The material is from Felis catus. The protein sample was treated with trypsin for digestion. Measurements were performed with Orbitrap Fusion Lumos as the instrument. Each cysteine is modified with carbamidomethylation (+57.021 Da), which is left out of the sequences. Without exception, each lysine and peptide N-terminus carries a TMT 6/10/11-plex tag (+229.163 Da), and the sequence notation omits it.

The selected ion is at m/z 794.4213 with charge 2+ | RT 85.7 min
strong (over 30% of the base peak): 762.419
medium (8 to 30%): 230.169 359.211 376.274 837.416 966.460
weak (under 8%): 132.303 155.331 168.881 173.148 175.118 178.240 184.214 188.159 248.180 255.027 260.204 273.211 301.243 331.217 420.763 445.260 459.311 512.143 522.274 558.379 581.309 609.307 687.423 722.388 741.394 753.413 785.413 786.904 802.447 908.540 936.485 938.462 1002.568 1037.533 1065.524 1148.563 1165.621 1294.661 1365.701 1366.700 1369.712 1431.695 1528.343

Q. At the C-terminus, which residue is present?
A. Lysine, symbol K.

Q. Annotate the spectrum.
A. tag ion = 230.169, a1 = 331.217, b1 = 359.211, y1 = 376.274, y2-CH4SO = 459.311, b2 = 522.274, y3-CH4SO = 558.379, a3 = 581.309, b3 = 609.307, y4-CH4SO = 687.423, b4 = 722.388, prec-CH4SO^2 = 762.419, prec-H2O^2 = 785.413, y5-CH4SO = 802.447, b5 = 837.416, a6 = 938.462, b6 = 966.460, y7-CH4SO = 1002.568, a7 = 1037.533, b7 = 1065.524, b8-CH4SO = 1148.563, y8-CH4SO = 1165.621

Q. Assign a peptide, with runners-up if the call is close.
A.
- EYSLDEVM[+15.9949]K 99%